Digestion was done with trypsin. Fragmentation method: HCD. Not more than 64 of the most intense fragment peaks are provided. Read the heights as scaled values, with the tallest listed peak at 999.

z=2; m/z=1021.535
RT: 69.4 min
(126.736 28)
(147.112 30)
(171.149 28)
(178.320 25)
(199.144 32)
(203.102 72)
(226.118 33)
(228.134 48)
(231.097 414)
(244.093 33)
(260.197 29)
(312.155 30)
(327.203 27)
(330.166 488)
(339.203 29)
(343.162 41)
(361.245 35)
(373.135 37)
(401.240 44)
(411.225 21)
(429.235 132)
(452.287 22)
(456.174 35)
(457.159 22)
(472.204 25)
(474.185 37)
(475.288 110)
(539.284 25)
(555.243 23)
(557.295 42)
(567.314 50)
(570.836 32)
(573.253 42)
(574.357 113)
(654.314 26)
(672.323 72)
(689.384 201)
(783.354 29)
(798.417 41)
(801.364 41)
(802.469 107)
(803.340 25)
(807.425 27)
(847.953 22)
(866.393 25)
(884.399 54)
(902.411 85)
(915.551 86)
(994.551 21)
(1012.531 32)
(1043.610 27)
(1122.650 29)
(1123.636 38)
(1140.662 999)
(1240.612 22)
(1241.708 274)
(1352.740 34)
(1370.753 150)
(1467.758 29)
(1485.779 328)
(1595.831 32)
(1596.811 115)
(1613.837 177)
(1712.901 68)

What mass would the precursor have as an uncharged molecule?
2041.055 Da; that is (m/z − 1.00728) times 2.

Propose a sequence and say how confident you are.
TEVVQDETPQLLDVNTIK (confident, 99%)

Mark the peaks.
{"y1": 147.112, "internal VV-CO": 171.149, "internal VV": 199.144, "a2": 203.102, "internal PQ": 226.118, "internal VQ": 228.134, "b2": 231.097, "internal QD": 244.093, "y2": 260.197, "b3-H2O": 312.155, "internal VVQ": 327.203, "b3": 330.166, "internal PQL": 339.203, "internal VQD": 343.162, "y3": 361.245, "internal QDE": 373.135, "a4": 401.240, "b4-H2O": 411.225, "b4": 429.235, "internal PQLL": 452.287, "internal VQDE": 472.204, "internal QDET": 474.185, "y4": 475.288, "b5-H2O": 539.284, "b5": 557.295, "internal PQLLD": 567.314, "y10^2": 570.836, "y5": 574.357, "b6-H2O": 654.314, "b6": 672.323, "y6": 689.384, "b7-H2O": 783.354, "y14-H2O^2": 798.417, "b7": 801.364, "y7": 802.469, "y14^2": 807.425, "y15-H2O^2": 847.953, "b8-H2O": 884.399, "b8": 902.411, "y8": 915.551, "precursor-H2O^2": 1012.531, "y9": 1043.610, "y10-H2O": 1122.650, "y10-NH3": 1123.636, "y10": 1140.662, "b11": 1240.612, "y11": 1241.708, "y12-H2O": 1352.740, "y12": 1370.753, "y13-H2O": 1467.758, "y13": 1485.779, "y14-H2O": 1595.831, "y14-NH3": 1596.811, "y14": 1613.837, "y15": 1712.901}

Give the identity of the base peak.
Identity of m/z 1140.662: y10 - the last 10 residues (PQLLDVNTIK), charge 1+.

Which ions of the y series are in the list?
y1, y2, y3, y4, y5, y6, y7, y8, y9, y10, y11, y12, y13, y14 and y15.

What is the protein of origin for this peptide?
Adenylate cyclase (FGENESH: predicted gene_3.471, A0A0K3C8T6, Rhodotorula toruloides), residues 1823 to 1840; number of other genes with the same peptide: 2.

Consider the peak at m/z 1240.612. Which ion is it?
The ion observed at m/z 1240.612 is b11. It represents the first 11 residues (TEVVQDETPQL), charge 1+.